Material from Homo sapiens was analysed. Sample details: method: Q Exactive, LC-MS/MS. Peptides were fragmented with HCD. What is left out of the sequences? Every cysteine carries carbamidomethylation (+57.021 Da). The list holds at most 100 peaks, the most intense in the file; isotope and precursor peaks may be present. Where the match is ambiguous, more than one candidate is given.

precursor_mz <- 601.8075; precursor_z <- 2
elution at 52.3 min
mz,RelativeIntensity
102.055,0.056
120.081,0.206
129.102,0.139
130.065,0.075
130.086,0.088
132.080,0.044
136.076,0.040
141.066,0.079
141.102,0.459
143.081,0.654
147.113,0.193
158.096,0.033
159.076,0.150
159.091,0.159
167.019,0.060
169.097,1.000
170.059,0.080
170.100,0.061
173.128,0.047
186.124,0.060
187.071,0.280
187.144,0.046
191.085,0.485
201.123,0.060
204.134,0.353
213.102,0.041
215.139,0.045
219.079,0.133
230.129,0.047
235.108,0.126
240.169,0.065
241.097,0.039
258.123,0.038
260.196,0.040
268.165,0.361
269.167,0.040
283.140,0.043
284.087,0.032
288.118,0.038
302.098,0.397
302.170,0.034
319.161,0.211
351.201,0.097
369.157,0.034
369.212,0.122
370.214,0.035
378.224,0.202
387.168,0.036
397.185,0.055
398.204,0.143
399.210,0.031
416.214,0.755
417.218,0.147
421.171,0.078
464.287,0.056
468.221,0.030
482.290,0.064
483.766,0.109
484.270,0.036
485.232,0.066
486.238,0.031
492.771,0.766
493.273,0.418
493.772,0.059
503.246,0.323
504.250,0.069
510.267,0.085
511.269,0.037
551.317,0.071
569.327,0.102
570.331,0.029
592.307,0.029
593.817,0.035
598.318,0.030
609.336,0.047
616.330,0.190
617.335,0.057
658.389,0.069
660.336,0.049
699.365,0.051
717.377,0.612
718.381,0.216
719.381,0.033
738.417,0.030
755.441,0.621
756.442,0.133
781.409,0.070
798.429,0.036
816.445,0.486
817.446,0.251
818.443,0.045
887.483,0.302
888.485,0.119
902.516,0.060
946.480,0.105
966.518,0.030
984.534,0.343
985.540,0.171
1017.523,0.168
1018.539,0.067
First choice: SMPAVTLSPN[Deamidated]GK
Assignment confidence: almost certain, 99%
Modifications: deamidation on N10 | Chemical formula: C51H87N13O18S | Theoretical neutral mass: 1201.6013 Da | Bond coverage: 10 of 11 | Residues the ladder does not order: S1-M2
Labelled peaks: y1 147.113, y2 204.134, y3 319.161, y4 416.214, y5 503.246, y6 616.330, y7 717.377, y8 816.445, y9 887.483, y10 984.534, y10^2+ 492.771, b2 219.079, b4 387.168, y1-H2O 129.102, y1-NH3 130.086, y2-H2O 186.124, y4-H2O 398.204, y5-H2O 485.232, y6-H2O 598.318, y7-H2O 699.365, y8-H2O 798.429, y10-H2O 966.518, y10-H2O^2+ 483.766, b4-H2O 369.157, a2 191.085, internal PA-CO 141.102, internal PA 169.097, internal VT-CO 173.128, internal TL-CO 187.144, internal VT 201.123, internal TL 215.139, internal PAV 268.165, internal TLS 302.170, internal PAVT 369.212, internal PAVTLS 569.327, internal PA isotope 170.100, internal PAV isotope 269.167, internal PAVT isotope 370.214, y4-H2O isotope 399.210, y4 isotope 417.218, y10-H2O^2+ isotope 484.270, y5-H2O isotope 486.238, y10^2+ isotope 493.273, y10^2+ 2nd isotope 493.772, y5 isotope 504.250, internal PAVTLS isotope 570.331, y6 isotope 617.335, y7 isotope 718.381, y7 2nd isotope 719.381, y8 isotope 817.446, y8 2nd isotope 818.443, y9 isotope 888.485, y10 isotope 985.540